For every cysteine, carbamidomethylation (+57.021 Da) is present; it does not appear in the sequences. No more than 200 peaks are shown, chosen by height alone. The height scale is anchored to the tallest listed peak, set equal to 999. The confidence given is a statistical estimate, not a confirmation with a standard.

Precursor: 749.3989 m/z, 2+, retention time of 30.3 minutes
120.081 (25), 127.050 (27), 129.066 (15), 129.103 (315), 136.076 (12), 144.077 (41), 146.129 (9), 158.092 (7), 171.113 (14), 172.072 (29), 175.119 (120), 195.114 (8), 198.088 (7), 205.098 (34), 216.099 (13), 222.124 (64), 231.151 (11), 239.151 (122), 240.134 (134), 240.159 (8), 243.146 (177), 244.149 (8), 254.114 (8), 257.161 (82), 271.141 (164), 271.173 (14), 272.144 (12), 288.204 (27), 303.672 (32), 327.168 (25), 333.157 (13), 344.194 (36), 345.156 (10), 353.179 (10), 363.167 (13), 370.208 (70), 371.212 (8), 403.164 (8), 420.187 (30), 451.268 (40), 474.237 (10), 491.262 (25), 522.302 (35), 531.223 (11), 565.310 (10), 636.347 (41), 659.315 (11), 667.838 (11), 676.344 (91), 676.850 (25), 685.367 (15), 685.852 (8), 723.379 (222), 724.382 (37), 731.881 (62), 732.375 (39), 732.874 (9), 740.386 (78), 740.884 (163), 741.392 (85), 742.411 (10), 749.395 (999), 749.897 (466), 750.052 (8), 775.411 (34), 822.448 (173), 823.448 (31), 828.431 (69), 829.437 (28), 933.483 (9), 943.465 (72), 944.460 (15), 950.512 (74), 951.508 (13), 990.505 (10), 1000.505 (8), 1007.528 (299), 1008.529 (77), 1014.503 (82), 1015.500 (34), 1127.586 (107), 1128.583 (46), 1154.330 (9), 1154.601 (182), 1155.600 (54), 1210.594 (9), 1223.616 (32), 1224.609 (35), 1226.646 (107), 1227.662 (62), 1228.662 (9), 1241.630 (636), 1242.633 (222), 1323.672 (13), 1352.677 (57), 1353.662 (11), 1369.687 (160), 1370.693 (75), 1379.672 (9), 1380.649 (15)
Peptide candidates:
- KQSFGQVSNAYIR	99%
Modifications: none
Precursor mass error: +6.5 ppm
Cleavages seen: 12 of 12
Assignments: immonium F = 120.081 | immonium Y = 136.076 | y1-NH3 = 158.092 | y1 = 175.119 | int. QS-H2O = 198.088 | int. FG = 205.098 | int. QS = 216.099 | b2-H2O = 239.151 | b2-NH3 = 240.134 | b2 = 257.161 | y2 = 288.204 | b3-NH3 = 327.168 | int. FGQ = 333.157 | b3 = 344.194 | int. QSF-H2O = 345.156 | int. QSF = 363.167 | int. QSFG = 420.187 | y3 = 451.268 | b4-NH3 = 474.237 | b4 = 491.262 | y4 = 522.302 | y5 = 636.347 | b6-NH3 = 659.315 | b6 = 676.344 | y6 = 723.379 | y6 M+1 = 724.382 | p-H2O²⁺ = 740.386 | p-NH3²⁺ = 740.884 | p-NH3²⁺ M+1 = 741.392 | p²⁺ = 749.395 | p²⁺ M+1 = 749.897 | b7 = 775.411 | y7 = 822.448 | y7 M+1 = 823.448 | y8-NH3 = 933.483 | y8 = 950.512 | y8 M+1 = 951.508 | y9-NH3 = 990.505 | y9 = 1007.528 | y9 M+1 = 1008.529 | y10 = 1154.601 | y10 M+1 = 1155.600 | b11 = 1210.594 | y11-H2O = 1223.616 | y11-NH3 = 1224.609 | y11 = 1241.630 | y11 M+1 = 1242.633 | b12 = 1323.672 | y12 = 1369.687 | y12 M+1 = 1370.693

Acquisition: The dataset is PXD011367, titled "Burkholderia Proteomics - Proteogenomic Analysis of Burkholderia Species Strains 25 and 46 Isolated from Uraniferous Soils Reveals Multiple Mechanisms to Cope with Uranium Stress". Organism: Burkholderia sp. H5.7(2011). The sample: strain: SRS-46; genome: SAMN08567954; material: cells; treatment: uranyl nitrate; dose: 1000 µM uranium; time: 1 day; medium: 4 M medium with 0.04% yeast extract. The sample was digested using trypsin. Which instrument? Q Exactive.